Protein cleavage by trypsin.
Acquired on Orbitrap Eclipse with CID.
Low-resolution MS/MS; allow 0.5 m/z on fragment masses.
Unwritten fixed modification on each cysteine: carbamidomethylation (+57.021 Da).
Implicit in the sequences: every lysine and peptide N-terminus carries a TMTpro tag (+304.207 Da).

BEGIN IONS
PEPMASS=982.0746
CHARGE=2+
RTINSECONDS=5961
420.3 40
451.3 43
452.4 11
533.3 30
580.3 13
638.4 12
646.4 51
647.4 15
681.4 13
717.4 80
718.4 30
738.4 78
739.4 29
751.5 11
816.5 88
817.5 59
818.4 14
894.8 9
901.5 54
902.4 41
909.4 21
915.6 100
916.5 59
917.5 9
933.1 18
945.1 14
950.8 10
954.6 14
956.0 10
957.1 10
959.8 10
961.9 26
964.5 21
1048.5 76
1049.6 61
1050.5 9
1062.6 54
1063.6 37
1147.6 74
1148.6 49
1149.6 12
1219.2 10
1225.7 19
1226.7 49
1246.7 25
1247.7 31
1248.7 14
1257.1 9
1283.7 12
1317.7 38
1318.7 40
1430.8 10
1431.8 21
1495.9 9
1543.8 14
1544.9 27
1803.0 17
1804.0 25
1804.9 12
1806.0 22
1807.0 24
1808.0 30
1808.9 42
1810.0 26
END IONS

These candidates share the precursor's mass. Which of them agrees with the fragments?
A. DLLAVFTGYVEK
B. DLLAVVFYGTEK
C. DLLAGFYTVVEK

The answer is B.

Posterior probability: 0.99
Fragment matches:
b6 915.6
b5 816.5
b4 717.4
y4 738.4
y6 1048.5
y7 1147.6
y6+i 1049.6
b6+i 916.5
b5+i 817.5
y5 901.5
b7 1062.6
b3 646.4
y7+i 1148.6
y1 451.3
b1 420.3
y9 1317.7
b7+i 1063.6
b4+i 718.4
b2 533.3
y4+i 739.4
y8 1246.7
b8 1225.7
b3+i 647.4
y11 1543.8
y2 580.3
y3 681.4
y1+i 452.4
y10 1430.8